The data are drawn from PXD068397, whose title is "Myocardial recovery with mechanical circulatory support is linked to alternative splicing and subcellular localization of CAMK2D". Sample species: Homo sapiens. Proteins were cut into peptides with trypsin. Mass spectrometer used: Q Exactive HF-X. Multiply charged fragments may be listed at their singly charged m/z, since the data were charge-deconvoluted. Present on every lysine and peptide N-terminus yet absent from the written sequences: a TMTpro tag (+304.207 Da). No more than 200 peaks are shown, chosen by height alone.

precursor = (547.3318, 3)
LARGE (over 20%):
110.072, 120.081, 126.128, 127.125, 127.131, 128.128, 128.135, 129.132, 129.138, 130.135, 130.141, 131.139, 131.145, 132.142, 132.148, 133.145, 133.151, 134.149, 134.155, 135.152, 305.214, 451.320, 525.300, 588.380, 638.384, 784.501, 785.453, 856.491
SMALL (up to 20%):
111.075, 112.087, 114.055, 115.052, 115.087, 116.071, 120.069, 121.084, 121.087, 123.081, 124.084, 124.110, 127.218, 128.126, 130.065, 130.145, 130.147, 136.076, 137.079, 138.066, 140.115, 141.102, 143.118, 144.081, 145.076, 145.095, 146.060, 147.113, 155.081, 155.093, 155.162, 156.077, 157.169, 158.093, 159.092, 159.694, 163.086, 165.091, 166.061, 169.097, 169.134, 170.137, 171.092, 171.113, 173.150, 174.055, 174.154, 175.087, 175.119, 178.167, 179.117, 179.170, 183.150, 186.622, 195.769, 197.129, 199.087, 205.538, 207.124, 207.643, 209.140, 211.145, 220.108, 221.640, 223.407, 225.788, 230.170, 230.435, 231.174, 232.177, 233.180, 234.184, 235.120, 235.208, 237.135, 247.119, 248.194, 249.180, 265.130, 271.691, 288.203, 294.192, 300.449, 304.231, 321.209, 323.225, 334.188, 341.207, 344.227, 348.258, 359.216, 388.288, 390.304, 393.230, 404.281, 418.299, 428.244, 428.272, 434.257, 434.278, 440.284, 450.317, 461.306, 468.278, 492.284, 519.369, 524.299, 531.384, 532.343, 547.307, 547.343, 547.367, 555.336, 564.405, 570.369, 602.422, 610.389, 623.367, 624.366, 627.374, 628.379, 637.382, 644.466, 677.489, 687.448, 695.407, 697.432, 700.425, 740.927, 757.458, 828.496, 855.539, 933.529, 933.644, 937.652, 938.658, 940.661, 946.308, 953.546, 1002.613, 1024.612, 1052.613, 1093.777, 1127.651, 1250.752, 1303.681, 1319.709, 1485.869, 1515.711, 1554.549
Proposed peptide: YGLFAPVHK - 99%
Modified residues: only the fixed ones; Theoretical neutral mass: 1638.9743 Da; Precursor mass error: -0.4 ppm; Bonds covered: 8 of 8; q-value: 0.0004; Protein match: CAP-Gly domain-containing linker protein 1 (CLIP1, P30622); Measured neutral mass: 1638.974 Da
Interpreted peaks: 110.072 [imm. H] | 111.075 [imm. H M+1] | 120.081 [imm. F] | 121.084 [imm. F M+1] | 126.128 [tag reporter] | 127.125 [tag reporter] | 127.131 [tag reporter] | 128.126 [tag reporter] | 128.128 [tag reporter] | 128.135 [tag reporter] | 129.132 [tag reporter] | 129.138 [tag reporter] | 130.135 [tag reporter] | 130.141 [tag reporter] | 130.145 [tag reporter] | 130.147 [tag reporter] | 131.139 [tag reporter] | 131.145 [tag reporter] | 132.142 [tag reporter] | 132.148 [tag reporter] | 133.145 [tag reporter] | 133.151 [tag reporter] | 134.149 [tag reporter] | 134.155 [tag reporter] | 135.152 [tag reporter] | 136.076 [imm. Y] | 137.079 [imm. Y M+1] | 141.102 [internal-AP-CO] | 143.118 [internal-GL-CO] | 169.097 [internal-AP] | 169.134 [internal-PV-CO] | 170.137 [internal-PV-CO M+1] | 171.113 [internal-GL] | 197.129 [internal-PV] | 209.140 [internal-VH-CO] | 237.135 [internal-VH] | 305.214 [whole tag] | 334.188 [internal-PVH] | 344.227 [y3++] | 428.272 [y5++] | 440.284 [a1+] | 451.320 [y1+] | 468.278 [b1+] | 525.300 [b2+] | 570.369 [y2-H2O+] | 588.380 [y2+] | 610.389 [a3+] | 638.384 [b3+] | 687.448 [y3+] | 757.458 [a4+] | 784.501 [y4+] | 785.453 [b4+] | 828.496 [a5+] | 855.539 [y5+] | 856.491 [b5+] | 953.546 [b6+] | 1002.613 [y6+] | 1024.612 [a7+] | 1052.613 [b7+]